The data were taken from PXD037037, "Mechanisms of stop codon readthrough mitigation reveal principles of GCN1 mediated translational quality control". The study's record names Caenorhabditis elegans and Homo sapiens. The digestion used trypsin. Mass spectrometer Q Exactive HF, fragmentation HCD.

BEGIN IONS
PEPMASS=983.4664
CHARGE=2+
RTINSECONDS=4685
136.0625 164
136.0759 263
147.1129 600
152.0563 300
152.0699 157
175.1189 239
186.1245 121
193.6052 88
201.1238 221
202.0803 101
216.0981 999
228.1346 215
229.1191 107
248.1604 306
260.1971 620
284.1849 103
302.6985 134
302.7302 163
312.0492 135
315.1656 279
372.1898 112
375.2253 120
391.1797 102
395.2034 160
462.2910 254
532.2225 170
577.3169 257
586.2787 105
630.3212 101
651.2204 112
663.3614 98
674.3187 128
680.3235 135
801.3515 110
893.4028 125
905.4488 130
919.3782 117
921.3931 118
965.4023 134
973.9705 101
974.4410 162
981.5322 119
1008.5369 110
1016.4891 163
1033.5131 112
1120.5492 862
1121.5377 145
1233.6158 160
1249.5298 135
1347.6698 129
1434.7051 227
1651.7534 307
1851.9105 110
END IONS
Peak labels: 147.1129 [y1 +K]; 248.1604 [y2 +T]; 462.2910 [y4 +TL]; 577.3169 [y5 +D]; 905.4488 [y8 +NDV]; 1033.5131 [y9 +Q]; 1120.5492 [y10 +S]; 1233.6158 [y11 +I]; 1347.6698 [y12 +N]; 1434.7051 [y13 +S]; 1651.7534 [y15 +GC[Carbamidomethyl]]; 216.0981 [b2 +TN]; 315.1656 [b3 +V]; 372.1898 [b4 +G]; 532.2225 [b5 +C[Carbamidomethyl]]; 1016.4891 [y9-NH3]; 201.1238 [int. IS]; 202.0803 [int. SN]; 228.1346 [int. NI]
Possible sequences:
  TNVGC[Carbamidomethyl]SNISQNDVDTLTK (prob. 99%)
Mods: carbamidomethylation on C5
Formula: C78H132N24O33S
Calculated mass: 1964.9109 Da
Explained intensity: 52%
Source protein: T20D4.11-like domain-containing protein (CELE_D1086.8, Q7YX57)
Taxon: Caenorhabditis elegans
Order not fixed by the main ion series: T1-N2, N11-V13, T15-L16